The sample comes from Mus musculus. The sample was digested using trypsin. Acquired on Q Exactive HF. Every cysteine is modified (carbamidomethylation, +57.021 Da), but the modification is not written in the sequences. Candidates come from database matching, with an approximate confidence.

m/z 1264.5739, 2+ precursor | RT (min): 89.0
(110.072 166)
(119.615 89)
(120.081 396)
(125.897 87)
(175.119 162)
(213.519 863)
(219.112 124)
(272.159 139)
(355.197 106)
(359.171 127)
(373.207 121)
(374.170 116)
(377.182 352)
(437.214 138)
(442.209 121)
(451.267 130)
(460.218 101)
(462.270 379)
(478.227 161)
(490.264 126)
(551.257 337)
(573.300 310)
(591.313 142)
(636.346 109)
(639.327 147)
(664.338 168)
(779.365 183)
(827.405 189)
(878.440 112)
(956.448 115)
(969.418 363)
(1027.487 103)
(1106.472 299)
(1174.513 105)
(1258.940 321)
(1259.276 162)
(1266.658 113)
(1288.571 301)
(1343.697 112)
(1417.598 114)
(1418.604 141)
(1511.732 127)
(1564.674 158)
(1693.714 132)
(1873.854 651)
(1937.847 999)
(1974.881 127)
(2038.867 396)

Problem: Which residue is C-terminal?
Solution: R, arginine.

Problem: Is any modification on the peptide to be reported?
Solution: Yes, the peptide bears oxidation on M13.

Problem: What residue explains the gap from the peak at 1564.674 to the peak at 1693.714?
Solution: Spacing 129.040 -> glutamate (E), residue mass 129.043.

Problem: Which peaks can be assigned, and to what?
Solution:
imm. F: 120.08
y1: 175.12
b2: 219.11
int TGI: 272.16
b4-18: 359.17
int TGIT: 373.21
int PFE: 374.17
b4: 377.18
y3: 451.27
a5: 462.27
b5: 490.26
b6-18: 573.30
b6: 591.31
y5: 639.33
y7: 827.41
y8: 956.45
y16^2+: 969.42
y9: 1027.49
y10: 1174.51
y11: 1288.57
y12: 1417.60
y12 isotope: 1418.60
y13: 1564.67
y14: 1693.71
y16: 1937.85
y17-64: 1974.88
y17: 2038.87

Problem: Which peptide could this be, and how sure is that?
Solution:
#1 FATGITPFEFENM(ox)AESTGMYLR (99%)

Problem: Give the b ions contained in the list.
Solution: b2, b4, b5 and b6.

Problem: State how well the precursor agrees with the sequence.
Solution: A theoretical m/z of 1264.5773 puts the error at -2.6 ppm.

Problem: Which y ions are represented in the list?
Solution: y1, y3, y5, y7, y8, y9, y10, y11, y12, y13, y14, y16 and y17.